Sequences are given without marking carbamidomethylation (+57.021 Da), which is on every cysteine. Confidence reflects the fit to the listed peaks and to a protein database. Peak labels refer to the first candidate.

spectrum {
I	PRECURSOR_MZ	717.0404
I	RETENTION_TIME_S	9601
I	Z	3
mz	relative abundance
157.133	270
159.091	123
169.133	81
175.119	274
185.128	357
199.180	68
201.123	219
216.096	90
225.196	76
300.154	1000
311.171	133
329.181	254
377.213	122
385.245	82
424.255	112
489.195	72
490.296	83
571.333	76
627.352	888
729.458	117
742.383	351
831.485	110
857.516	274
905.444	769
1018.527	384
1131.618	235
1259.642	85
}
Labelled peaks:
| m/z | ion |
|---|---|
| 175.119 | y1 |
| 377.213 | y3 |
| 490.296 | y4 |
| 627.352 | y5 |
| 742.383 | y6 |
| 905.444 | y7 |
| 1018.527 | y8 |
| 1131.618 | y9 |
| 185.128 | b2 |
| 300.154 | b3 |
| 157.133 | a2 |
| 216.096 | internal SQ |
| 311.171 | internal SQL-18 |
| 329.181 | internal SQL |
| 159.091 | immonium W |
ID: LADLFGWSQLIYN(deam)HITTR
ID confidence: 0.99
PTMs: deamidation on N13
Calculated monoisotopic mass: 2148.1004 Da
Bond coverage: 10 of 17
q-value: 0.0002
Protein match: Alpha-adducin (Add1, Q9QYC0)

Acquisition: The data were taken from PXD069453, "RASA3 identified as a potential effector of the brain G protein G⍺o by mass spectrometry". The analysed material came from Mus musculus. Experimental condition: material: whole brain lysate immunoprecipitate; treatment: anti-Gαo IP, GTPγS; dose: 100 µM nucleotide; extract: gel plug in-gel tryptic digest. The proteins had been digested by trypsin. The spectra were recorded on Q Exactive Plus.